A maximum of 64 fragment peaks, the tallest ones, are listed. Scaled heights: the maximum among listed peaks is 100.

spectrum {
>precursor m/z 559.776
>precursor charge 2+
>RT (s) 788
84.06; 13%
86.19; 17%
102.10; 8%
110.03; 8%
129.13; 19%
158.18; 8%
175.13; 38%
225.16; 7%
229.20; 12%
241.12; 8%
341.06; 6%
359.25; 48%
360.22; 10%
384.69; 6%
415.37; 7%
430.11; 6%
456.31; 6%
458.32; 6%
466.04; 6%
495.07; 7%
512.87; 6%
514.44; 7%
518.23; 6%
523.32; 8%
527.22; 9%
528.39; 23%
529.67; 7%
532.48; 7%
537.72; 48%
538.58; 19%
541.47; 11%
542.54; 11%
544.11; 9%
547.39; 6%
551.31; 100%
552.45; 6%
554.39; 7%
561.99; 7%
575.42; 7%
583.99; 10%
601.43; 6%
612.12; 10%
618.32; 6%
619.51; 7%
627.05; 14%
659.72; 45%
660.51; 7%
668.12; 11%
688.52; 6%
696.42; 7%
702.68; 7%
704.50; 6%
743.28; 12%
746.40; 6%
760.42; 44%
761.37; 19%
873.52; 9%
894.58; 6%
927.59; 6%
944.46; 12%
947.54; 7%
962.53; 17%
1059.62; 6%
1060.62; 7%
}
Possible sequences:
#1 REEETDLAR	0.99
Modifications: none
Calculated monoisotopic mass: 1117.5364 Da
Explained intensity: 36%
Source protein: Uncharacterized protein (TGME49_234250, S8ETW5)
Position in protein: 1288-1296
Residues the ladder does not order: T5-D6
Peak labels: immonium L/I = 86.19, a1 = 129.13, y1-NH3 = 158.18, y1 = 175.13, y2-NH3 = 229.20, y3 = 359.25, y3 iso1 = 360.22, b3 = 415.37, y4-H2O = 456.31, b4-NH3 = 527.22, y5 = 575.42, y6 = 704.50, b6-NH3 = 743.28, b6 = 760.42, b6 iso1 = 761.37, b7 = 873.52, b8-NH3 = 927.59, b8 = 944.46, y8 = 962.53

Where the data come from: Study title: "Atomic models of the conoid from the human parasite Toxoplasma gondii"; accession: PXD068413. The analysed material came from Toxoplasma gondii. Peptides were generated by digestion with trypsin. Instrument used: Orbitrap Eclipse. Fragment m/z values are accurate only to about 0.5.